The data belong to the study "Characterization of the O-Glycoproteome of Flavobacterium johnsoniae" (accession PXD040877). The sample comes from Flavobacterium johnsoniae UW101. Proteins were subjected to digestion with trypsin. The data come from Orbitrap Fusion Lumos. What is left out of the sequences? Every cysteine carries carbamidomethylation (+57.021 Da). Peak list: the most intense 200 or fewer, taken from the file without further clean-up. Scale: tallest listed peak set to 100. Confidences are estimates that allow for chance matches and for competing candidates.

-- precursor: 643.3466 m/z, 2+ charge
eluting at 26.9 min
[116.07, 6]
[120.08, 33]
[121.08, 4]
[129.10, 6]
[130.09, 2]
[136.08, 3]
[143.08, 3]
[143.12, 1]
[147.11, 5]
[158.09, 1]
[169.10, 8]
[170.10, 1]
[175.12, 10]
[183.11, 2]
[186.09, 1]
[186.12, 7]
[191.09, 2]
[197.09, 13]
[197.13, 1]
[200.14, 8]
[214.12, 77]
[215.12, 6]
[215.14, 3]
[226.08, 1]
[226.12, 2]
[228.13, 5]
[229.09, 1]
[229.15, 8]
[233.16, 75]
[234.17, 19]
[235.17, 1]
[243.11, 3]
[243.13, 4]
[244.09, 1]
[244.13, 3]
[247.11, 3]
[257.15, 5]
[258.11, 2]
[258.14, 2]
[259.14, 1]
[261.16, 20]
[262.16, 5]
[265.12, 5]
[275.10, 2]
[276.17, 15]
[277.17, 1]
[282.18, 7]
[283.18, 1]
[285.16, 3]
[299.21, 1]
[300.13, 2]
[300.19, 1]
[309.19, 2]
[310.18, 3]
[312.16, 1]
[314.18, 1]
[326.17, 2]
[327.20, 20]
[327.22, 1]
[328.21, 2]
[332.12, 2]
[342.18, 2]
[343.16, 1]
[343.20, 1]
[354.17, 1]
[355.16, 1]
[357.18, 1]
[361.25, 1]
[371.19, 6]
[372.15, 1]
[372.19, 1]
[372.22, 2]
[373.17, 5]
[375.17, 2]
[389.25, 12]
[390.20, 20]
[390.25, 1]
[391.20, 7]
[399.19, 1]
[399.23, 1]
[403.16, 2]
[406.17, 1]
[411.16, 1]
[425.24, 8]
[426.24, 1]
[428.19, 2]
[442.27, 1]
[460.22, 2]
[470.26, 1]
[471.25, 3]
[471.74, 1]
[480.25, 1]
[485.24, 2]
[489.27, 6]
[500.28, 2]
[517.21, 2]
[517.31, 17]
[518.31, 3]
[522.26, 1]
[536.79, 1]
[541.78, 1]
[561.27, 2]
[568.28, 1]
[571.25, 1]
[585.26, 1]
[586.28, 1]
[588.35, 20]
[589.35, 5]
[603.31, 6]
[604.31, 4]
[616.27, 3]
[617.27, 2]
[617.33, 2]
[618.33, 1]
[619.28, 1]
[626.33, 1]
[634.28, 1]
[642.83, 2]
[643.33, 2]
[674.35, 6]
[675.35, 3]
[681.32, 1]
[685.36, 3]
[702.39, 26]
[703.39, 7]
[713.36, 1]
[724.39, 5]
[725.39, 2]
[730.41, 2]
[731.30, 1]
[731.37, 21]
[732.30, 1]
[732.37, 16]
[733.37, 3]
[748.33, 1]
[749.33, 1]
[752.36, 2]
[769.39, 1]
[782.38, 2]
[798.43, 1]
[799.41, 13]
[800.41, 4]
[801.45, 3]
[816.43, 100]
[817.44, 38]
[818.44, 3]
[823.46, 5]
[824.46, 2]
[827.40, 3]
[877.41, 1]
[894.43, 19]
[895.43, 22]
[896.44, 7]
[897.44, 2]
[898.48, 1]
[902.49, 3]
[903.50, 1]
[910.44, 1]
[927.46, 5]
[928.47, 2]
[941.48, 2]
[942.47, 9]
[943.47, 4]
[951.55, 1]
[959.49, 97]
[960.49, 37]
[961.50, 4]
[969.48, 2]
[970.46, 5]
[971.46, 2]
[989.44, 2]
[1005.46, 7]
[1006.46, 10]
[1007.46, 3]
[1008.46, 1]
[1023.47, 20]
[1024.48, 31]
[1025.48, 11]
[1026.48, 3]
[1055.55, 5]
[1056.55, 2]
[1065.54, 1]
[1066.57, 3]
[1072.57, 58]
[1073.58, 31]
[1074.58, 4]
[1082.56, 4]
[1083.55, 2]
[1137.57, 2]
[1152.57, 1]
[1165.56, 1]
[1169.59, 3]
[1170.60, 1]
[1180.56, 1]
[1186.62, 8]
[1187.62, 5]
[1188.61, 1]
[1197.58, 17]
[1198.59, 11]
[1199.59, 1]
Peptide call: VNLE[Methyl]NNAQITR (0.90)
Molecular formula: C53H92N18O19
Calculated mass: 1284.6786 Da
Precursor error: +0.0 ppm
Backbone bonds with an ion: 10 of 10
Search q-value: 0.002
Source protein: RemA (remA, A5FLS4)
Protein positions: 1421-1431
Species: Flavobacterium johnsoniae
Matched peaks: 175.12 (y1); 276.17 (y2); 389.25 (y3); 517.31 (y4); 588.35 (y5); 702.39 (y6); 816.43 (y7); 959.49 (y8); 480.25 (y8²⁺); 1072.57 (y9); 536.79 (y9²⁺); 1186.62 (y10); 214.12 (b2); 327.20 (b3); 470.26 (b4); 769.39 (b7); 158.09 (y1-NH3); 259.14 (y2-NH3); 372.22 (y3-NH3); 500.28 (y4-NH3); 685.36 (y6-NH3); 798.43 (y7-H2O); 799.41 (y7-NH3); 941.48 (y8-H2O); 942.47 (y8-NH3); 471.25 (y8-H2O²⁺); 1055.55 (y9-NH3); 1169.59 (y10-NH3); 197.09 (b2-NH3); 309.19 (b3-H2O); 310.18 (b3-NH3); 681.32 (b6-NH3); 752.36 (b7-NH3); 186.12 (a2); 299.21 (a3); 442.27 (a4); 186.09 (int. NA); 197.13 (int. IT-H2O); 200.14 (int. NL-CO); 215.14 (int. IT); 228.13 (int. NL); 229.09 (int. NN); 229.15 (int. LE[Methyl]-CO); 257.15 (int. LE[Methyl]); 258.11 (int. E[Methyl]N); 300.13 (int. NNA); 343.20 (int. QIT); 371.19 (int. NLE[Methyl]); 372.15 (int. E[Methyl]NN); 428.19 (int. NNAQ); 485.24 (int. NLE[Methyl]N); 215.12 (b2 isotope); 277.17 (y2 isotope); 328.21 (b3 isotope); 390.25 (y3 isotope); 471.74 (y8-H2O²⁺ isotope); 518.31 (y4 isotope); 589.35 (y5 isotope); 703.39 (y6 isotope); 800.41 (y7-NH3 isotope); 817.44 (y7 isotope); 818.44 (y7 2nd isotope); 943.47 (y8-NH3 isotope); 960.49 (y8 isotope); 961.50 (y8 2nd isotope); 1056.55 (y9-NH3 isotope); 1073.58 (y9 isotope); 1074.58 (y9 2nd isotope); 1170.60 (y10-NH3 isotope); 1187.62 (y10 isotope)